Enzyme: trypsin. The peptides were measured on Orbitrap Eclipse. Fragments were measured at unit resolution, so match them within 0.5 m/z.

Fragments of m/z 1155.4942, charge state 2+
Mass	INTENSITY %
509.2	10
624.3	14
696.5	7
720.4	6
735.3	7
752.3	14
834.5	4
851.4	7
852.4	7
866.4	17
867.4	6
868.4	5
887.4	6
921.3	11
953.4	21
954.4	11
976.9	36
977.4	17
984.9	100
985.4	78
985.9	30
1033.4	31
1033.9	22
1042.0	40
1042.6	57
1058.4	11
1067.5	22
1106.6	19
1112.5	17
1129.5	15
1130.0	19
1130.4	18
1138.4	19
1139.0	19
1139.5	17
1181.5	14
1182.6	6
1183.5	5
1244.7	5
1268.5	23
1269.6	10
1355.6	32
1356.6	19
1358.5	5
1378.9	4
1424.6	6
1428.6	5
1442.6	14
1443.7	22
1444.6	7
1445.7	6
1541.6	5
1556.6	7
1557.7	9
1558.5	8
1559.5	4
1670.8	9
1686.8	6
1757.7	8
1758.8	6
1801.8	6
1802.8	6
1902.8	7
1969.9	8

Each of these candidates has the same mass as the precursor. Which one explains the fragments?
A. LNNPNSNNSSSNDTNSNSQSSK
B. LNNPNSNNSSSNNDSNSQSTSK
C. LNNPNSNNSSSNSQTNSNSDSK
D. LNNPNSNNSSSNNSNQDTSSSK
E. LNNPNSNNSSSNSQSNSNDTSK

Final answer: D, LNNPNSNNSSSNNSNQDTSSSK. In terms of matched b and y ions, the counts are 15 for A, 15 for B, 15 for C, 23 for D and 14 for E.

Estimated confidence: almost certain, 99%
Peak annotations: {"y5": 509.2, "y6": 624.3, "y7-NH3": 735.3, "y7": 752.3, "b8-NH3": 851.4, "y8": 866.4, "y8 13C": 867.4, "b8": 868.4, "y9": 953.4, "y9 13C": 954.4, "y19++": 984.9, "y20++": 1042.0, "b10": 1042.6, "y10": 1067.5, "b11-NH3": 1112.5, "b11": 1129.5, "y11": 1181.5, "y11 13C": 1182.6, "y12": 1268.5, "y12 13C": 1269.6, "y13": 1355.6, "y13 13C": 1356.6, "y14-H2O": 1424.6, "y14": 1442.6, "b15-NH3": 1541.6, "y15": 1556.6, "y16": 1670.8, "b16": 1686.8, "y17": 1757.7, "y17 13C": 1758.8, "b17": 1801.8, "b17 13C": 1802.8, "b18": 1902.8}